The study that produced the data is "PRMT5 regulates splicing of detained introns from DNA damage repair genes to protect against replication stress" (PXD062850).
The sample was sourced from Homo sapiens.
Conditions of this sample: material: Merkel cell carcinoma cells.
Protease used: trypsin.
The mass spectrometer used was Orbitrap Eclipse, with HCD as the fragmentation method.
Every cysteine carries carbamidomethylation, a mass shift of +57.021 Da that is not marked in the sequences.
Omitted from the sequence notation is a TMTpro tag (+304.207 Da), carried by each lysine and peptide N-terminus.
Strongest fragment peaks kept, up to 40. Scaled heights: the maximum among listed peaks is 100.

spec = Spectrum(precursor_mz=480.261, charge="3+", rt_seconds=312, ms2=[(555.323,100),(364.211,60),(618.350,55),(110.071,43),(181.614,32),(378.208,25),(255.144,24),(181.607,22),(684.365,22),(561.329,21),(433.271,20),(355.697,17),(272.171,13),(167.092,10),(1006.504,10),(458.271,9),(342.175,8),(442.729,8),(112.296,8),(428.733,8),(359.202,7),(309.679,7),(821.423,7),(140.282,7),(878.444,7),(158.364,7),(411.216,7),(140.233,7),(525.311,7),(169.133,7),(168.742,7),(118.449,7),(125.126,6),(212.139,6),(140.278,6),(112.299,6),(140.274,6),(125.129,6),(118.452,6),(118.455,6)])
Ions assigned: y2 +PR 272.171, y3 +S 359.202, y4 +V 458.271, y5 +P 555.323, y6 +E 684.365, y7 +H 821.423, y7++ 411.216, y8 +G 878.444, y9 +Q 1006.504, b1 +Q 433.271, b2 +Q 561.329, b3 +G 618.350, b4++ +H 378.208, b5++ +E 442.729, y2-NH3 255.144, y3-NH3 342.175, imm H 110.071
Best match: QQGHEPVSPR
Match confidence: confident, 99%
Competing matches: none
Mods: only the fixed ones
Formula: C55[13C]7H100N18[15N]2O19
Monoisotopic mass: 1437.7649 Da
Intensity explained: 60%
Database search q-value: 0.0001
Protein: WW domain-containing adapter protein with coiled-coil (WAC, Q9BTA9)
Location: 504-513
Residues whose order the peaks leave open: P9-R10